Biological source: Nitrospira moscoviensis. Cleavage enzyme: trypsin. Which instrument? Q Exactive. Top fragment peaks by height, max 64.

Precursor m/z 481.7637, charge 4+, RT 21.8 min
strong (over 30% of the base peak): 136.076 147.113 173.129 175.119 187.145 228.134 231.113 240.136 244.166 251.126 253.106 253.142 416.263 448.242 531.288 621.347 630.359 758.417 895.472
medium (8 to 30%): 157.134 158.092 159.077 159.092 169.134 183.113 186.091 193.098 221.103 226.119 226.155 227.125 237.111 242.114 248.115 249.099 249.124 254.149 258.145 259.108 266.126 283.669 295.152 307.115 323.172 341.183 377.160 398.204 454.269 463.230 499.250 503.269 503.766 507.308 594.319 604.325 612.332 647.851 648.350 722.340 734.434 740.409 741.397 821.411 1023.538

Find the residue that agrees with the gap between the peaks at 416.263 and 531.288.
The difference is 115.025, which corresponds to aspartate (D), residue mass 115.027.

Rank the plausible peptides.
  EKTGTIASLQHQVDQLR [very high]

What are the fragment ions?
{"y1-NH3": 158.092, "y1": 175.119, "b2-H2O": 240.136, "b2": 258.145, "b3-H2O": 341.183, "b4-H2O": 398.204, "y3": 416.263, "y7++": 448.242, "b5-H2O": 499.250, "y8-H2O++": 503.269, "y8-NH3++": 503.766, "y4": 531.288, "y10++": 612.332, "y5": 630.359, "b12++": 647.851, "b12++ isotope": 648.350, "y6-H2O": 740.409, "y6-NH3": 741.397, "y6": 758.417, "y7": 895.472, "y8": 1023.538}